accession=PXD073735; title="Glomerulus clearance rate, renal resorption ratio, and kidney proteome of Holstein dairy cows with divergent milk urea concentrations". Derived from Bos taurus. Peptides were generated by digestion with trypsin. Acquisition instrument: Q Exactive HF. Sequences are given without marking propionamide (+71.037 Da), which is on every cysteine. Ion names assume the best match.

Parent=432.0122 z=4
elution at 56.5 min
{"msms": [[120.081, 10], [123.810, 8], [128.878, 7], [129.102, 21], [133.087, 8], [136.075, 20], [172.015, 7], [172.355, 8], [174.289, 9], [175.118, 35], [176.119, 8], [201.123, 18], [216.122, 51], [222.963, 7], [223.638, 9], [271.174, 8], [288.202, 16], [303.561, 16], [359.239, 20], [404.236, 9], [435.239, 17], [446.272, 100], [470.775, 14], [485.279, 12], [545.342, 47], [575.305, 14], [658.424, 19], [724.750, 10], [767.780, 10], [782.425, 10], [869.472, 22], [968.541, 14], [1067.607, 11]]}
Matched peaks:
| m/z | ion |
|---|---|
| 175.118 | y1 |
| 288.202 | y2 |
| 359.239 | y3 |
| 446.272 | y4 |
| 223.638 | y4 2+ |
| 545.342 | y5 |
| 658.424 | y6 |
| 869.472 | b8 |
| 435.239 | b8 2+ |
| 968.541 | b9 |
| 1067.607 | b10 |
| 271.174 | y2-NH3 |
Interpretation: VSKPTLNEVVIVSAIR [0.99]
Calculated mass: 1724.0196 Da
Mass error: +0.0 ppm
Explained intensity: 53%
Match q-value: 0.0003
Taxon: Bos taurus
Residues whose order the peaks leave open: V1-E8